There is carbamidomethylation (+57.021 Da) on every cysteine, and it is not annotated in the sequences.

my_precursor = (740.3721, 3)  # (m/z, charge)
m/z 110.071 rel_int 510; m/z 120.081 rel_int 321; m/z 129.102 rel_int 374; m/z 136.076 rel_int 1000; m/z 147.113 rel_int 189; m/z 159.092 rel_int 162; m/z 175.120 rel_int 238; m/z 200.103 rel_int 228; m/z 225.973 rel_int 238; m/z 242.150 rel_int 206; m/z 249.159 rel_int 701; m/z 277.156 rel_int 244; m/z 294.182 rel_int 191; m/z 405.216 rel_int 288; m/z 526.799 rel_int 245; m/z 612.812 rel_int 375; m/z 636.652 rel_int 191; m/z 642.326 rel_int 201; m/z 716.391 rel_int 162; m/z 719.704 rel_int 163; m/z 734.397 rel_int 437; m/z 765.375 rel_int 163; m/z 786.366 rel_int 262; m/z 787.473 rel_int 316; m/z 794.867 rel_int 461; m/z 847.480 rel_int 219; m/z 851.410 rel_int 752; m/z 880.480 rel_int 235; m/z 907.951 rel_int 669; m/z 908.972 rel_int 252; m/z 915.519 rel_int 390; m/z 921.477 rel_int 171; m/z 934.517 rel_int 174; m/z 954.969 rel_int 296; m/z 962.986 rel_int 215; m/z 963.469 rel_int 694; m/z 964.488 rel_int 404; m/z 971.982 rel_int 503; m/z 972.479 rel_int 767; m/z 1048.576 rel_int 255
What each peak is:
175.120,y1
847.480,y7
934.517,y8
794.867,y13^2+
851.410,y14^2+
907.951,y15^2+
971.982,y16^2+
277.156,b2
405.216,b3
786.366,y13-17^2+
962.986,y16-18^2+
963.469,y16-17^2+
249.159,a2
242.150,internal LQ
110.071,H immonium
120.081,F immonium
136.076,Y immonium
972.479,y16^2+ iso1
Top hit: YLQLLCENHNSGLQNFLR
Conf.: 85%
Could also be: YLQLLCENHNSLGQNFLR [5%]
The peaks leave doubt about the order of one residue pair.
Calculated mass: 2218.0953 Da; Precursor error: -0.4 ppm; Share of listed intensity explained: 59%; Cleavages seen: 7 of 17; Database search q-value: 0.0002; Neutral mass: 2218.094 Da

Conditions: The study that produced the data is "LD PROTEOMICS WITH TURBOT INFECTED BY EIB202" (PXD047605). Source organism: Scophthalmus maximus. Sample conditions: material: liver lipid droplets; time: 48 hours post-injection; treatment: PBS injection (control). The proteins were cleaved with trypsin. Fragmentation: HCD; instrument: Q Exactive HF.